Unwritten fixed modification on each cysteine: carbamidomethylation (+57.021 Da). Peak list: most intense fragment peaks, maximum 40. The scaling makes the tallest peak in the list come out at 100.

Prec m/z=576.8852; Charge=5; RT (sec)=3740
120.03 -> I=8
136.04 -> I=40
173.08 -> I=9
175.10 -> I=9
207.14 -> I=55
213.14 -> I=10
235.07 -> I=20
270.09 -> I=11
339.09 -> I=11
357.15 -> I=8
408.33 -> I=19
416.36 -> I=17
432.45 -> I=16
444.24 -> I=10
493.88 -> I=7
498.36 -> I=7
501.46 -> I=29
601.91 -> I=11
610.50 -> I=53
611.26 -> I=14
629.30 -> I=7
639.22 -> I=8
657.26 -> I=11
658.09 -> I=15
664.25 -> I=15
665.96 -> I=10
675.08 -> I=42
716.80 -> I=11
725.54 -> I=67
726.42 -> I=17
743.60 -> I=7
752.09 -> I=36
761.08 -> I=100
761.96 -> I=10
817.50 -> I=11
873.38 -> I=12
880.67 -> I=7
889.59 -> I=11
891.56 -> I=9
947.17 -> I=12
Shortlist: {"AYMTSHSIPDGSIATEAFGEQRDKLR": "near certain"}
Modifications: none
Molecular formula: C123H194N36O42S
Monoisotopic mass: 2879.3872 Da
Error: +0.8 ppm
Intensity explained: 75%
Backbone bonds with an ion: 13 of 25
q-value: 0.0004
Order not fixed by the main ion series: A1-Y2, M3-I8, G11-S12, A17-F18, G19-E20, Q21-D23, K24-L25
Matched peaks: imm F (120.03) | imm Y (136.04) | y1+ (175.10) | a2+ (207.14) | b2+ (235.07) | y6++ (408.33) | y3+ (416.36) | y8++ (501.46) | y10++ (610.50) | y18+++ (664.25) | y11++ (675.08) | b14++ (716.80) | y12++ (725.54) | y13-H2O++ (752.09) | y13++ (761.08) | y14++ (817.50) | b8-H2O+ (873.38) | y16-H2O++ (880.67) | y16++ (889.59) | b8+ (891.56) | y17++ (947.17)

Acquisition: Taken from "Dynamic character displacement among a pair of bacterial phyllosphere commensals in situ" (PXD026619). Species listed for the study: Rhizobium sp. Leaf68 and Sphingomonas sp. Leaf257. The proteins had been digested by trypsin. Which instrument and fragmentation? Orbitrap Fusion and HCD. Fragments were measured at unit resolution, so match them within 0.5 m/z.